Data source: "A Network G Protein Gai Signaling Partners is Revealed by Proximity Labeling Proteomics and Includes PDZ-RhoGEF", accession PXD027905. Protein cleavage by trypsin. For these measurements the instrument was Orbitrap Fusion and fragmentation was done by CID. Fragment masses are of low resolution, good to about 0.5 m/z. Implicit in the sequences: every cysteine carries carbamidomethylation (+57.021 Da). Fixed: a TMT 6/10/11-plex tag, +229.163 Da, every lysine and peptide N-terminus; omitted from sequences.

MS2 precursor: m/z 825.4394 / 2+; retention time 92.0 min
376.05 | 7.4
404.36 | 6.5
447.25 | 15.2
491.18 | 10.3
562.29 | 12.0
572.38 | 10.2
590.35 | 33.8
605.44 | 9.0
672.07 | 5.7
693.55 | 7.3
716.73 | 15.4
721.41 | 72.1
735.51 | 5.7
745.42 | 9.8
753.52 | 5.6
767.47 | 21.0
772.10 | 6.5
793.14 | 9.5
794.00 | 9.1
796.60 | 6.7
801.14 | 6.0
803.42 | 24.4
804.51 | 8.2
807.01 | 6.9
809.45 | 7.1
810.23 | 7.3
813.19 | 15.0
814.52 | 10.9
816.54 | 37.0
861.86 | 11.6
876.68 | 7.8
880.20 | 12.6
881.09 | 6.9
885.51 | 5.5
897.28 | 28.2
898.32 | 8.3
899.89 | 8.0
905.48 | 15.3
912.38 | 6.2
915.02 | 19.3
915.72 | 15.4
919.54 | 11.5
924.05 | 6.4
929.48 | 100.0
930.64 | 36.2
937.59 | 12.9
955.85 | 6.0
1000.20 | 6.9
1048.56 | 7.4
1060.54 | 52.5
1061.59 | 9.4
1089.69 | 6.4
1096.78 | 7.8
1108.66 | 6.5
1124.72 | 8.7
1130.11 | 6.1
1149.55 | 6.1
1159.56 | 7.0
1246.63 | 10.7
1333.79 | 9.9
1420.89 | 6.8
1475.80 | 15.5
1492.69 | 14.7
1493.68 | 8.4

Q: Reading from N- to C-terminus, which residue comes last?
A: Arginine, symbol R.

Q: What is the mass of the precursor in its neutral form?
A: 1648.864 Da, calculated as (m/z − 1.00728) × 2.

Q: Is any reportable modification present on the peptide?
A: No, none to report.

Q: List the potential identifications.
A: SSSVMPSPSTTLAR
Match probability: 0.99
Not ruled out: none

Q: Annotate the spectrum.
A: 404.36 -> b2; 491.18 -> b3; 562.29 -> a4; 572.38 -> b4-H2O; 590.35 -> b4; 721.41 -> b5; 745.42 -> y7; 814.52 -> y8-H2O; 816.54 -> precursor-H2O^2+; 905.48 -> b7; 929.48 -> y9; 930.64 -> y9 isotope; 1060.54 -> y10; 1061.59 -> y10 isotope; 1089.69 -> b9; 1159.56 -> y11; 1246.63 -> y12; 1333.79 -> y13; 1475.80 -> b13

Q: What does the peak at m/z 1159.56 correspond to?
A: What appears at m/z 1159.56 is y11, namely the last 11 residues (VMPSPSTTLAR), charge 1+.

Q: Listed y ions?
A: y7, y9, y10, y11, y12 and y13.

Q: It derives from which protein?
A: Neuron navigator 3 (NAV3, Q8IVL0), residues 1271 to 1284.

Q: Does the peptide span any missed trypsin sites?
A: It has none.